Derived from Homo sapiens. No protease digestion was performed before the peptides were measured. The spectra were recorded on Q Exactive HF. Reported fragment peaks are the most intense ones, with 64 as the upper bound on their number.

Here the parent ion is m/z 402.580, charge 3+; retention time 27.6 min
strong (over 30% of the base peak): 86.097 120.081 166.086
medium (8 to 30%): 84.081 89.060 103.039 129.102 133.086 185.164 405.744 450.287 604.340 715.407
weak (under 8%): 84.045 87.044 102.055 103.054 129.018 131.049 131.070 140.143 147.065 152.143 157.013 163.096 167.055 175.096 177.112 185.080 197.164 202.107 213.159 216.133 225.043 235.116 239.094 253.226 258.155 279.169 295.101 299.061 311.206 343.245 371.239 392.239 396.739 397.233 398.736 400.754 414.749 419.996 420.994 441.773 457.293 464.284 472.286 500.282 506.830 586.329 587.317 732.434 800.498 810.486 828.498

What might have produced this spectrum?
RTLESKLVLF
Assignment confidence: secure, 99%

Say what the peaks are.
mz,ion
120.081,F immonium
86.097,L/I immonium
166.086,y1
405.744,b7-H2O^2
84.081,K-NH3 immonium
715.407,b6
185.164,int. LV-CO
500.282,b4
587.317,b5
414.749,b7^2
828.498,b7
800.498,a7
371.239,b3
464.284,b8^2
102.055,E immonium
216.133,int. SK
213.159,int. LV
84.045,E-H2O immonium
258.155,b2
810.486,b7-H2O
472.286,a4
279.169,y2
343.245,a3

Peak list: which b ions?
b2, b3, b4, b5, b6, b7 and b8.

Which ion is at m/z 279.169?
The ion observed at m/z 279.169 is y2. It represents the last 2 residues (LF), charge 1+.

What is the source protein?
Prenylated Rab acceptor protein 1 (RABAC1, Q9UI14), residues 113 to 122.

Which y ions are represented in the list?
y1 and y2.